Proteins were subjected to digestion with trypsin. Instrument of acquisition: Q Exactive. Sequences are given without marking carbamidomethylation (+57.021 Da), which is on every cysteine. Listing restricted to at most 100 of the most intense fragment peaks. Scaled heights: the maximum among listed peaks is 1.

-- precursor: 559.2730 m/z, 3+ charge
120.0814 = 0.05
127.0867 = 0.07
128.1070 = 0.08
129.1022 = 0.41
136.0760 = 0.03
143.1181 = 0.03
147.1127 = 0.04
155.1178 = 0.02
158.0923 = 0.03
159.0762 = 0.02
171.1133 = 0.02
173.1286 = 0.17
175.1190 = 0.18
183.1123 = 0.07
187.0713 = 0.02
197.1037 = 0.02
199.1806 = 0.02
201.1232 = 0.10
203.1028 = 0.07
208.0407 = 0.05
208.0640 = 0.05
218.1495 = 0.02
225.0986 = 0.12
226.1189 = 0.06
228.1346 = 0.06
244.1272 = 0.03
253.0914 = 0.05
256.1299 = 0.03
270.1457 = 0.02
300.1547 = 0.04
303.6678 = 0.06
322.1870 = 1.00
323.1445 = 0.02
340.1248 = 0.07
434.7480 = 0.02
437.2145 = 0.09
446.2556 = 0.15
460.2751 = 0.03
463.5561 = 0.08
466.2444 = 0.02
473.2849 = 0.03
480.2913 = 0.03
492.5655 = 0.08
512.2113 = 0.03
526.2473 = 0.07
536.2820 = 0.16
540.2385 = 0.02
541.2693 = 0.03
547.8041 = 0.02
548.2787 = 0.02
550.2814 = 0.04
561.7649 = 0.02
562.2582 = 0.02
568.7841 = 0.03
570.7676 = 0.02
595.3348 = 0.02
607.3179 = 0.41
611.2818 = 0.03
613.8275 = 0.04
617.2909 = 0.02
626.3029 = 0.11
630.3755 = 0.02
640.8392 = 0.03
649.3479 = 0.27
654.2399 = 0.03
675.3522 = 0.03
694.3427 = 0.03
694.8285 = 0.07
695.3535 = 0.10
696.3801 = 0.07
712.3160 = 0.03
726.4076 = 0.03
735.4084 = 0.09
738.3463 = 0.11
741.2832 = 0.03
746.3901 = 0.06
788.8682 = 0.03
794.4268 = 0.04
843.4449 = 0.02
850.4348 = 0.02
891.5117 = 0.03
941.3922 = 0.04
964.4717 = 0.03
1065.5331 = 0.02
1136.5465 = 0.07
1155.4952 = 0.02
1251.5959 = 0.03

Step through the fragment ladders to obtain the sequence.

Precursor neutral mass is 1674.797 Da (m/z 559.2730, charge state 3+).

y ions in order from the C-terminus, measured from water plus a proton (19.018):
y1 175.1190: +156.1012 = R
y2 322.1870: +147.0680 = F
y3 437.2145: +115.0275 = D
y4 536.2820: +99.0675 = V
y5 607.3179: +71.0359 = A
y6 735.4084: +128.0905 = K
y7 850.4348: +115.0264 = D
y8 964.4717: +114.0369 = N
y9 1065.5331: +101.0614 = T
y? 1251.5959: +186.0628 = maybe W, or A + D, or E + G; order not shown
Last y ion to whole peptide (MH+): 424.21 = a gap that this step does not resolve

b ladder from the N-terminus, baseline proton = 1.007:
b2 201.1232: +200.1159 = maybe L/I + S, or T + V; order not shown
b? 540.2385: +339.1153 = a gap that this step does not resolve
b? 611.2818: +71.0433 = A
b? 712.3160: +101.0342 = T
b? 941.3922: +229.0762 = maybe D + N; order not shown

From b 201.1232, y 1251.5959 and the neutral mass: 224.09 = maybe H + S; order not shown
From b 540.2385, y 1251.5959 and the neutral mass: 115.02 = D

What the steps support is <200.1159><224.09>DATNDKAVDFR; they leave the rest open.

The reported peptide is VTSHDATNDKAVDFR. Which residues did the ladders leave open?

200.1159 = VT (calculated 200.116)
224.09 = SH (calculated 224.091)
The peptide's calculated mass is 1674.796 Da.

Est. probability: 0.99
Ions assigned:
m/z 120.0814: F immonium
m/z 143.1181: internal AV-CO
m/z 158.0923: y1-NH3+
m/z 159.0762: internal DA-CO
m/z 171.1133: internal AV
m/z 173.1286: a2+
m/z 175.1190: y1+
m/z 183.1123: b2-H2O+
m/z 187.0713: internal DA
m/z 197.1037: internal SH-CO
m/z 201.1232: b2+
m/z 225.0986: internal SH
m/z 244.1272: internal DK
m/z 253.0914: internal HD
m/z 270.1457: b3-H2O+
m/z 322.1870: y2+
m/z 340.1248: internal SHD
m/z 437.2145: y3+
m/z 463.5561: y12+++
m/z 492.5655: y13+++
m/z 526.2473: b10-H2O++
m/z 536.2820: y4+
m/z 540.2385: b5+
m/z 561.7649: b11-H2O++
m/z 562.2582: b11-NH3++
m/z 568.7841: y10++
m/z 570.7676: b11++
m/z 607.3179: y5+
m/z 611.2818: b6+
m/z 617.2909: y11-H2O++
m/z 626.3029: y11++
m/z 694.8285: y12++
m/z 712.3160: b7+
m/z 735.4084: y6+
m/z 738.3463: y13++
m/z 788.8682: y14++
m/z 850.4348: y7+
m/z 941.3922: b9+
m/z 964.4717: y8+
m/z 1065.5331: y9+
m/z 1251.5959: y11+